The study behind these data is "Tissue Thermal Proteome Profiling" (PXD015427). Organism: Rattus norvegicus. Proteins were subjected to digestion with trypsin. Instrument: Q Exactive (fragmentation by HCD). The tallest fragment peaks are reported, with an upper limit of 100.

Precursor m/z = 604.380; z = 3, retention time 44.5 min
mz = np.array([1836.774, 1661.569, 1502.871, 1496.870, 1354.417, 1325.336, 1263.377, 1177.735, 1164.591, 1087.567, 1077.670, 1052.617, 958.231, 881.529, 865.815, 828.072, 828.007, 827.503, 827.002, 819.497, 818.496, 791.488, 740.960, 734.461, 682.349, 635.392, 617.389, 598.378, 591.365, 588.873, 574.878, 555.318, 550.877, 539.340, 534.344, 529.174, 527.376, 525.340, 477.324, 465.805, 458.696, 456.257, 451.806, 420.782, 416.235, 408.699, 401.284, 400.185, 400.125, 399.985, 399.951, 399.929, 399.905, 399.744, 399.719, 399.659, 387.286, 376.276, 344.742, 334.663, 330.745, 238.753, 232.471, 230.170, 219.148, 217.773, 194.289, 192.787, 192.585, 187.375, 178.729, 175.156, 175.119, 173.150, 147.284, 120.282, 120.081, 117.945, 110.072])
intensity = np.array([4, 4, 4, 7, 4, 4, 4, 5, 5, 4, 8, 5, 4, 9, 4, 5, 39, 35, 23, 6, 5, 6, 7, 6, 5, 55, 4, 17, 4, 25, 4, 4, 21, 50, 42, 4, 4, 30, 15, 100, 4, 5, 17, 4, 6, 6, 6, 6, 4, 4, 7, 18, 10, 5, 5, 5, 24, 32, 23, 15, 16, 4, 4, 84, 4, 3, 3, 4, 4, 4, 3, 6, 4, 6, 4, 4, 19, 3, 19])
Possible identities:
#1 [+229.1629]-TK[+229.1629]IEFVTGTK[+229.1629] | very high, 99%
PTMs: a TMT 6/10/11-plex tag on the N-terminus, a TMT 6/10/11-plex tag on K2 and a TMT 6/10/11-plex tag on K10; Molecular formula: C75[13C]12H146N15[15N]3O22; Explained intensity: 50%; Backbone bonds with an ion: 9 of 9; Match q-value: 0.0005; Protein: SAP30 binding protein (Sap30bp, F7FPJ9); Position in protein: 219-228; Protein's organism: Rattus norvegicus
Fragment matches:
376.276  y1+
477.324  y2+
534.344  y3+
635.392  y4+
734.461  y5+
881.529  y6+
740.960  y9++
344.742  b2++
401.284  b3++
465.805  b4++
1077.670  b5+
539.340  b5++
588.873  b6++
598.378  prec-H2O+++
120.081  imm(F)
230.170  tag ion